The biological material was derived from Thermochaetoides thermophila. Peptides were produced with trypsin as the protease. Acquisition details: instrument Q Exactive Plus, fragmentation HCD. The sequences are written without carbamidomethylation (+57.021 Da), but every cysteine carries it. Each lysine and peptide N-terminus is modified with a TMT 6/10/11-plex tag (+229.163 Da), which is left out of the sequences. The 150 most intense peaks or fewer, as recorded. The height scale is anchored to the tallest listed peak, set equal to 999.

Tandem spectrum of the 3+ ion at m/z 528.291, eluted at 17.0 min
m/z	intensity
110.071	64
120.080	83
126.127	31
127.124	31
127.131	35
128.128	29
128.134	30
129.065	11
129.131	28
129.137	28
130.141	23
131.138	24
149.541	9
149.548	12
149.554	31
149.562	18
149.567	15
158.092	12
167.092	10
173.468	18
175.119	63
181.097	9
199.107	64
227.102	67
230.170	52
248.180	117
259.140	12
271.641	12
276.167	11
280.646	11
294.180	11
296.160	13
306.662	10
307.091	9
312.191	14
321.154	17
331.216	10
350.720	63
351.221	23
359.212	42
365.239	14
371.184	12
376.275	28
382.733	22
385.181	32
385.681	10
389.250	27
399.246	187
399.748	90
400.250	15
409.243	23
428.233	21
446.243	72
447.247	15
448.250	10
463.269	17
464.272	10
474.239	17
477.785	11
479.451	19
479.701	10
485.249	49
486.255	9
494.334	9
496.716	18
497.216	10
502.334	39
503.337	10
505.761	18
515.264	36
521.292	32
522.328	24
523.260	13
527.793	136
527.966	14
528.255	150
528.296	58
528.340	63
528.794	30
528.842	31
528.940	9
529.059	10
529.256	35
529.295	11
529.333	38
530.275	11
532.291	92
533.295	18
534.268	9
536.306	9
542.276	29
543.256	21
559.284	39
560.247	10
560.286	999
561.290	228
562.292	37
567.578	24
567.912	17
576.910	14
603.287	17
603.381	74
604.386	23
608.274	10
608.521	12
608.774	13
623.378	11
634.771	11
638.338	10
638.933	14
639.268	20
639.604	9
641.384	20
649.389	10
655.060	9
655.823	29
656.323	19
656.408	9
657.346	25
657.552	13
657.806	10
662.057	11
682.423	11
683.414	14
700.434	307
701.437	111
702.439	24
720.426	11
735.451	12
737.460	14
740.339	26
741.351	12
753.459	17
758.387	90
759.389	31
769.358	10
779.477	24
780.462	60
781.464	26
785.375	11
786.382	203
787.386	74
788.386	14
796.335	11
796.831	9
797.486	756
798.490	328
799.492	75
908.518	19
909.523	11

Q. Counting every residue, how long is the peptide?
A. Number of residues: 12.

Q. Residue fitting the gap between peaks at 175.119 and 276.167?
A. Gap of 101.048 observed, consistent with residue mass 101.048 for threonine (T).

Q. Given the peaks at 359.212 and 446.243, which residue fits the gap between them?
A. The gap equals 87.031 and corresponds to serine (S), which has a residue mass of 87.032.

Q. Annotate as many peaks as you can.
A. 175.119 y_1 +R, 276.167 y_2 +T, 389.250 y_3 +I, 502.334 y_4 +L, 603.381 y_5 +T, 700.434 y_6 +P, 350.720 y_6++, 797.486 y_7 +P, 399.246 y_7++, 359.212 b_1 +E, 446.243 b_2 +S, 560.286 b_3 +N, 786.382 b_5 +PE, 158.092 y_1-NH3, 259.140 y_2-NH3, 682.423 y_6-H2O, 683.414 y_6-NH3, 779.477 y_7-H2O, 780.462 y_7-NH3, 908.518 y_8-H2O, 428.233 b_2-H2O, 542.276 b_3-H2O, 543.256 b_3-NH3, 769.358 b_5-NH3, 331.216 a_1, 532.291 a_3, 758.387 a_5, 528.296 prec+++, 181.097 int(PT-H2O), 199.107 int(PT), 227.102 int(PE), 294.180 int(PTL-H2O), 296.160 int(PPT), 312.191 int(PTL), 409.243 int(PPTL), 522.328 int(PPTLI), 623.378 int(PPTLIT), 230.170 tag ion, 126.127 tag reporter, 127.124 tag reporter, 127.131 tag reporter, 128.128 tag reporter, 128.134 tag reporter, 129.131 tag reporter, 129.137 tag reporter, 130.141 tag reporter, 131.138 tag reporter, 351.221 y_6++ iso1, 399.748 y_7++ iso1, 400.250 y_7++ iso2, 447.247 b_2 iso1, 448.250 b_2 iso2, 503.337 y_4 iso1, 533.295 a_3 iso1, 561.290 b_3 iso1, 562.292 b_3 iso2, 604.386 y_5 iso1, 701.437 y_6 iso1, 702.439 y_6 iso2, 759.389 a_5 iso1, 781.464 y_7-NH3 iso1, 787.386 b_5 iso1, 788.386 b_5 iso2, 798.490 y_7 iso1, 799.492 y_7 iso2, 909.523 y_8-H2O iso1

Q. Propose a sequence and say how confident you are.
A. ESNPEPPTLITR
Est. probability: 0.99